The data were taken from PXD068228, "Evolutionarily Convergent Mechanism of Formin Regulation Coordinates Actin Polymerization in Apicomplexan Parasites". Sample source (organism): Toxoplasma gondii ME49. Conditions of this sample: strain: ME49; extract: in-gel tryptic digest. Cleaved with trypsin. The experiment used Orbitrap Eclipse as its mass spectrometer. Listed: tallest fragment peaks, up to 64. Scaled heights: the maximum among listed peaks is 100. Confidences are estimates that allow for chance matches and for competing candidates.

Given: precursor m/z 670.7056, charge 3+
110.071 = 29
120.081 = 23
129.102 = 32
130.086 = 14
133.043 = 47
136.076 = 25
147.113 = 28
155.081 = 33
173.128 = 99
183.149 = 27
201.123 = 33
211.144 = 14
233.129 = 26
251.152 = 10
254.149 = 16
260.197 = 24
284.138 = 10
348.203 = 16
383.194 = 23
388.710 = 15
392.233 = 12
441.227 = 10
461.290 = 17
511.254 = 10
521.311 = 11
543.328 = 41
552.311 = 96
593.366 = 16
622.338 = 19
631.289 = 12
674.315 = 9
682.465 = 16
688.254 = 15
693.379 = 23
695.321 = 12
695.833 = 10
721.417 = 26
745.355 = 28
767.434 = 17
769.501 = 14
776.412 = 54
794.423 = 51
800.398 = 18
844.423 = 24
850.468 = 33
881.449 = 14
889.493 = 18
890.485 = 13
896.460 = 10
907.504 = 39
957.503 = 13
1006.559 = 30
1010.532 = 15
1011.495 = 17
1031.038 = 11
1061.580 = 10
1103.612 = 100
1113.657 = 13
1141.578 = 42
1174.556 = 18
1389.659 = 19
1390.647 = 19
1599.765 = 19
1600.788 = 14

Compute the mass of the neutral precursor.
2009.095 Da, obtained as 3 × (m/z − 1.00728).

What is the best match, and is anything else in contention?
KFAAFGATLPGVEQYAVLK (99%)

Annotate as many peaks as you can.
imm F 120.081
y1-H2O+ 129.102
y1-NH3+ 130.086
imm Y 136.076
y1+ 147.113
internal PG 155.081
internal LP-CO 183.149
internal LP 211.144
internal PGV 254.149
y2+ 260.197
internal PGVE 383.194
b8-H2O++ 388.710
internal PGVEQ 511.254
y10++ 552.311
y5+ 593.366
b6+ 622.338
internal PGVEQY 674.315
b7+ 693.379
b8-H2O+ 776.412
b8+ 794.423
y7+ 850.468
b9-H2O+ 889.493
b9-NH3+ 890.485
b9+ 907.504
y9+ 1006.559
b11+ 1061.580
y10+ 1103.612

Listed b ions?
b6, b7, b8, b9 and b11.

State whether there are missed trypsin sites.
1: after K1.